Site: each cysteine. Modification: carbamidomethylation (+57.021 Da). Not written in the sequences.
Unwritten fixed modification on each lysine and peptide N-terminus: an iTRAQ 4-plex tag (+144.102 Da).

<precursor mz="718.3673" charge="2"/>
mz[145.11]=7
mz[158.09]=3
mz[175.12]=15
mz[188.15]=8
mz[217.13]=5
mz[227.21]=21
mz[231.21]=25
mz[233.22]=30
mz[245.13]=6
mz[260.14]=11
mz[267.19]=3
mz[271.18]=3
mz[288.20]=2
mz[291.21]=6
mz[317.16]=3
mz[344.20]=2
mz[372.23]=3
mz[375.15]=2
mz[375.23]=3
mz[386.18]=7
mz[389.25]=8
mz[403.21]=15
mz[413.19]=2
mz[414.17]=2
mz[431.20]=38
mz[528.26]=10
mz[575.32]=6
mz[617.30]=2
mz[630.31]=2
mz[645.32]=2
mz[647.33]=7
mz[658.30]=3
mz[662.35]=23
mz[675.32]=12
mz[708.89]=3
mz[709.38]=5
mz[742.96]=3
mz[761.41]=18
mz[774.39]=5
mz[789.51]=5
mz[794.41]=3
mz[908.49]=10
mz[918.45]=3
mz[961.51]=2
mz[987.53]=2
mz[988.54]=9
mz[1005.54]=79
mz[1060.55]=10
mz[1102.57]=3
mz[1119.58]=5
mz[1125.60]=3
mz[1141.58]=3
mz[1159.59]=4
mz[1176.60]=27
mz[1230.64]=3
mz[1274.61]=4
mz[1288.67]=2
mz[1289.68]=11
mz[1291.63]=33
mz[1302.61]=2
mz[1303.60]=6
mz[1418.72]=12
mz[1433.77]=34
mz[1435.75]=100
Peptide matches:
1) DGNPFVSGETLR, 0.99
Elemental formula: C59[13C]3H98N17[15N]O21
Precursor error: -1.7 ppm
Explained intensity: 48%
Backbone bonds with an ion: 11 of 11
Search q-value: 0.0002
Protein's organism: Neisseria gonorrhoeae
Residues whose order the peaks leave open: none
Peaks accounted for:
mz[145.11]=7 (cleaved tag)
mz[158.09]=3 (y1-NH3)
mz[175.12]=15 (y1)
mz[188.15]=8 (unassigned)
mz[217.13]=5 (internal PF-CO)
mz[227.21]=21 (unassigned)
mz[231.21]=25 (unassigned)
mz[233.22]=30 (unassigned)
mz[245.13]=6 (internal PF)
mz[260.14]=11 (b1)
mz[267.19]=3 (unassigned)
mz[271.18]=3 (y2-NH3)
mz[288.20]=2 (y2)
mz[291.21]=6 (unassigned)
mz[317.16]=3 (b2)
mz[344.20]=2 (internal PFV)
mz[372.23]=3 (y3-NH3)
mz[375.15]=2 (internal SGET)
mz[375.23]=3 (unassigned)
mz[386.18]=7 (unassigned)
mz[389.25]=8 (y3)
mz[403.21]=15 (a3)
mz[413.19]=2 (b3-H2O)
mz[414.17]=2 (b3-NH3)
mz[431.20]=38 (b3)
mz[528.26]=10 (b4)
mz[575.32]=6 (y5)
mz[617.30]=2 (internal PFVSGE)
mz[630.31]=2 (unassigned)
mz[645.32]=2 (y6-NH3)
mz[647.33]=7 (a5)
mz[658.30]=3 (b5-NH3)
mz[662.35]=23 (y6)
mz[675.32]=12 (b5)
mz[708.89]=3 (unassigned)
mz[709.38]=5 (unassigned)
mz[742.96]=3 (unassigned)
mz[761.41]=18 (y7)
mz[774.39]=5 (b6)
mz[789.51]=5 (unassigned)
mz[794.41]=3 (unassigned)
mz[908.49]=10 (y8)
mz[918.45]=3 (b8)
mz[961.51]=2 (unassigned)
mz[987.53]=2 (y9-H2O)
mz[988.54]=9 (unassigned)
mz[1005.54]=79 (y9)
mz[1060.55]=10 (unassigned)
mz[1102.57]=3 (unassigned)
mz[1119.58]=5 (y10)
mz[1125.60]=3 (unassigned)
mz[1141.58]=3 (unassigned)
mz[1159.59]=4 (unassigned)
mz[1176.60]=27 (y11)
mz[1230.64]=3 (unassigned)
mz[1274.61]=4 (unassigned)
mz[1288.67]=2 (unassigned)
mz[1289.68]=11 (unassigned)
mz[1291.63]=33 (unassigned)
mz[1302.61]=2 (unassigned)
mz[1303.60]=6 (unassigned)
mz[1418.72]=12 (unassigned)
mz[1433.77]=34 (unassigned)
mz[1435.75]=100 (unassigned)

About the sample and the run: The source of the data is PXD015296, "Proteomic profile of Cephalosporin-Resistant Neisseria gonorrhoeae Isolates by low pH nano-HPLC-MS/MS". The sample under study is from Neisseria gonorrhoeae. Experimental condition: material: cells; medium: GC agar; time: 20 h growth; extract: whole-cell lysate, tryptic peptides; itraq channels: reference strain ATCC 49226 (114) and three cephalosporin-resistant clinical isolates (115, 116, 117). Digestion: trypsin. Which instrument? Q Exactive.